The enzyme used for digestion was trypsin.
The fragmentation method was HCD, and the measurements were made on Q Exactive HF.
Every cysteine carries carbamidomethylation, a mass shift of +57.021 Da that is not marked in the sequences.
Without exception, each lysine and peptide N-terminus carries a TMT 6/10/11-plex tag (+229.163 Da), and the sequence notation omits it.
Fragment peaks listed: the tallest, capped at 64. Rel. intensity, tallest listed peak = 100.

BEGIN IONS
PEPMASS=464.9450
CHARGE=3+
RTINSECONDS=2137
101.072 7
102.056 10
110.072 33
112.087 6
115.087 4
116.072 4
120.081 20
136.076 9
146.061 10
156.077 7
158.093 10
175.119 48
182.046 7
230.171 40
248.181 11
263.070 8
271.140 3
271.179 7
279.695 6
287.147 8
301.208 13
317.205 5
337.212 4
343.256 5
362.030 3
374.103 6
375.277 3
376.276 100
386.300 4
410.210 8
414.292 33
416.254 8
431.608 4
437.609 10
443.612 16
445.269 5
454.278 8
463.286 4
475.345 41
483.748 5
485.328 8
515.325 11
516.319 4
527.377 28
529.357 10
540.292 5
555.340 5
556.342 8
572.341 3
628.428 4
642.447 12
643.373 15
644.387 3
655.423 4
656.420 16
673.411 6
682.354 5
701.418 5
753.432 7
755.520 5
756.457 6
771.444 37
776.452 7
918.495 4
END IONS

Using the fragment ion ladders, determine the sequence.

For the precursor at m/z 464.9450 in charge state 3+, the neutral mass is 1391.813 Da.

b-ion series, N-terminus onward, starting at 1.007 (a proton):
b1 301.208: +300.201 = A with the terminal +229.16
b2 414.292: +113.084 = L/I
b3 527.377: +113.085 = L/I
b4 656.420: +129.043 = E
b5 771.444: +115.024 = D
How far from the last b ion to MH+ minus water? 603.37 = a gap (residues unknown)

Together the steps give ALLED[gap 603.37], with each open stretch written as its mass. Read L as L or I.

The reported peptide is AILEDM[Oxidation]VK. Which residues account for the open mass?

M[Oxidation]VK[TMT6plex] accounts for the 603.37 gap (calc. 603.362).
The peptide's calculated mass is 1391.810 Da.

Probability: 0.99
Ion assignments: 376.276 -> y1, 475.345 -> y2, 301.208 -> b1, 414.292 -> b2, 527.377 -> b3, 656.420 -> b4, 771.444 -> b5, 673.411 -> y4-CH4SO, 753.432 -> b5-H2O, 386.300 -> a2, 628.428 -> a4, 443.612 -> parent-CH4SO^3, 102.056 -> imm E, 230.171 -> cleaved tag